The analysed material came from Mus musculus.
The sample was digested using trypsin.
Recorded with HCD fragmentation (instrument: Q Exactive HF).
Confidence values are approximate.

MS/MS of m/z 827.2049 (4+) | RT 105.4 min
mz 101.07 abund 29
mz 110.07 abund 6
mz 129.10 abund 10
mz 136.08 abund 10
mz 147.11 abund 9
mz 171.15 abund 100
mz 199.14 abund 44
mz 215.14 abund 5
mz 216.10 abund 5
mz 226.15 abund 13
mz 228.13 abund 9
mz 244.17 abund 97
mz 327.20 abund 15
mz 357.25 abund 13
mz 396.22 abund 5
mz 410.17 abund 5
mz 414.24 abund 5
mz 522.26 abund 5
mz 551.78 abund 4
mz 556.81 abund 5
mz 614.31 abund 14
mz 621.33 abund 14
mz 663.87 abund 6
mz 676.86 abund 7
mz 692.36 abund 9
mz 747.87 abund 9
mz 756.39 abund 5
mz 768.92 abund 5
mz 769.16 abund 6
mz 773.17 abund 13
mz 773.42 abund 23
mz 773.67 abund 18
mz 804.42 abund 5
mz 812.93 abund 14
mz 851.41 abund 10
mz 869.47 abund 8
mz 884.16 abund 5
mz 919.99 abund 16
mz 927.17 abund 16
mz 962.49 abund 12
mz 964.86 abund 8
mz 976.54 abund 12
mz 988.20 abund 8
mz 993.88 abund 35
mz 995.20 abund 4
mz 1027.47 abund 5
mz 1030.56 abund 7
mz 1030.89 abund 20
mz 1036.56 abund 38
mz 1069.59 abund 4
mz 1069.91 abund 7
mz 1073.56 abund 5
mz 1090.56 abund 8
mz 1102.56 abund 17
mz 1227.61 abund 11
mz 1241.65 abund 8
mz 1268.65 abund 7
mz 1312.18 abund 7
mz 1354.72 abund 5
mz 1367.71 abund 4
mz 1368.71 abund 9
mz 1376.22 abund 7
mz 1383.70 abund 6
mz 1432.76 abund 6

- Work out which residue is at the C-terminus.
  Lysine [K].

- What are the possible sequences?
  1) VVQSLEQTAREILTLLQGVHQGTGFQDIPK 99%

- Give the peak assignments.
  imm Q at 101.07 | imm H at 110.07 | y1-H2O+ at 129.10 | y1+ at 147.11 | a2+ at 171.15 | b2+ at 199.14 | internal LT at 215.14 | internal QS at 216.10 | y2-H2O+ at 226.15 | internal VQ at 228.13 | y2+ at 244.17 | b3+ at 327.20 | y3+ at 357.25 | b4-H2O+ at 396.22 | b4+ at 414.24 | b10++ at 556.81 | y11++ at 614.31 | b11++ at 621.33 | y13++ at 692.36 | y14-NH3++ at 747.87 | y14++ at 756.39 | y7+ at 804.42 | y15++ at 812.93 | y16++ at 869.47 | y24+++ at 884.16 | y17++ at 919.99 | y25+++ at 927.17 | y9+ at 962.49 | y26+++ at 964.86 | y18++ at 976.54 | y27+++ at 993.88 | y28+++ at 1036.56 | y10+ at 1090.56 | y11+ at 1227.61 | b11+ at 1241.65 | b12+ at 1354.72 | y13+ at 1383.70

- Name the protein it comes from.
  Translin (Tsn, Q62348), residues 27 to 56.

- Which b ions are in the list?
  b2, b3, b4, b10, b11 and b12.

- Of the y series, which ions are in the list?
  y1, y2, y3, y7, y9, y10, y11, y13, y14, y15, y16, y17, y18, y24, y25, y26, y27 and y28.